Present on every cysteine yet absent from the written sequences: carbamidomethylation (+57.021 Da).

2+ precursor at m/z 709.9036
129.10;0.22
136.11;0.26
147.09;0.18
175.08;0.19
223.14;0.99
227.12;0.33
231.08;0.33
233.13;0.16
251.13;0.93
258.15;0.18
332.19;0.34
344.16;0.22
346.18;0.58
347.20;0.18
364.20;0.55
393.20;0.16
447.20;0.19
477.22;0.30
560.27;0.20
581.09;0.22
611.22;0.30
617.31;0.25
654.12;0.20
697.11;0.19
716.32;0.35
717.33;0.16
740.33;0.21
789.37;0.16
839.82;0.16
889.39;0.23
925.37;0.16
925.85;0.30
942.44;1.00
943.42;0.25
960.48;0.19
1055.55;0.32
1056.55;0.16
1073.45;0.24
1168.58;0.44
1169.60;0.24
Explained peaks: 147.09 is y1, 332.19 is y3, 447.20 is y4, 560.27 is y5, 617.31 is y6, 716.32 is y7, 942.44 is y9, 1055.55 is y10, 1168.58 is y11, 251.13 is b2, 364.20 is b3, 477.22 is b4, 129.10 is y1-H2O, 258.15 is y2-NH3, 925.37 is y9-NH3, 233.13 is b2-H2O, 346.18 is b3-H2O, 223.14 is a2, 717.33 is y7 iso1, 943.42 is y9 iso1, 1056.55 is y10 iso1, 1169.60 is y11 iso1
Possible peptides:
- HLILPEVGLDGQK (99%)
Modified residues: none; Calculated mass: 1417.7929 Da; Error: -0.2 ppm; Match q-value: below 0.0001; Neutral mass: 1417.793 Da; Stretches of unproven order: H1-L2, P5-E6, G11-Q12

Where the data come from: Origin (species): Trichodesmium erythraeum IMS101. Experimental condition: strain: IMS101. Peptides were produced with trypsin as the protease. Spectra were acquired on Orbitrap Fusion. Expect fragment mass errors of up to 0.5 m/z.